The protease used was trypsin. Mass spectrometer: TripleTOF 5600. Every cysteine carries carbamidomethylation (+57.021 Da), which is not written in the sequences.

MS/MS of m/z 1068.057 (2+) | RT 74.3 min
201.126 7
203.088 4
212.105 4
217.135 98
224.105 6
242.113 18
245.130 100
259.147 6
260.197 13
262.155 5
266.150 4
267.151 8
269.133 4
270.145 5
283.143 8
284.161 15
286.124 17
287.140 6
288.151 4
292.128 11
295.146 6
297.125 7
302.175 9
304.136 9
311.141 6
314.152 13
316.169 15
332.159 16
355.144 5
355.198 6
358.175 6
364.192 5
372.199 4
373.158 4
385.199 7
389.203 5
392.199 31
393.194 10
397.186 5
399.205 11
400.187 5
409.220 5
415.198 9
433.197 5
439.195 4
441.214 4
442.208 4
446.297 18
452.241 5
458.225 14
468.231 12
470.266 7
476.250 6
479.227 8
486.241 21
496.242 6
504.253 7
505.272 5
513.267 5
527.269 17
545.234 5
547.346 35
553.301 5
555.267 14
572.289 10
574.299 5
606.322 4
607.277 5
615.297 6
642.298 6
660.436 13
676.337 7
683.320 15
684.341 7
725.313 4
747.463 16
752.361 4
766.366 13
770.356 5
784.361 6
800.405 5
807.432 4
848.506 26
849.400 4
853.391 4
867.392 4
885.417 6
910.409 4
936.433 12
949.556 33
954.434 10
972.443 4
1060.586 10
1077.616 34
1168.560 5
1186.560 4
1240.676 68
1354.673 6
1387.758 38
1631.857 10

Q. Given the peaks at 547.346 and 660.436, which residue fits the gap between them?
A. Here the gap is 113.090, a match for leucine or isoleucine (L/I) with its residue mass of 113.084.

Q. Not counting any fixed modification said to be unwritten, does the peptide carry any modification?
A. Nope.

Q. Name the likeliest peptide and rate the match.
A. LMATSPFFYQTTSITSVLK
Match probability: 99%
Alternative assignments: none found

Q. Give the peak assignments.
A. y2 (260.20), y4 (446.30), y5 (547.35), y6 (660.44), y7 (747.46), y8 (848.51), y9 (949.56), y10 (1077.62), y11 (1240.68), y12 (1387.76), y14 (1631.86), b2 (245.13), b3 (316.17), b5 (504.25), b10 (1186.56), y10-NH3 (1060.59), y14-H2O++ (807.43), b4-H2O (399.21), b5-H2O (486.24), b10-H2O (1168.56), a2 (217.14), a5 (476.25), int FF-CO (267.15), int FY-CO (283.14), int YQ (292.13), int FF (295.15), int FY (311.14), int SPF-H2O (314.15), int SPF (332.16), int SITS (389.20), int PFF (392.20), int FYQ (439.20), int SPFF (479.23), int PFFYQ (683.32), int PFFYQT (784.36)

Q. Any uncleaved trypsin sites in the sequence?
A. No missed cleavages.

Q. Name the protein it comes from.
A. Collagen type VI alpha 6 chain (A0A8C7NLH4), residues 135 to 153; number of other genes with the same peptide: 2.

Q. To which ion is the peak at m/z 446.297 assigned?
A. The peak at m/z 446.297 is y4: the last 4 residues (SVLK), charge 1+.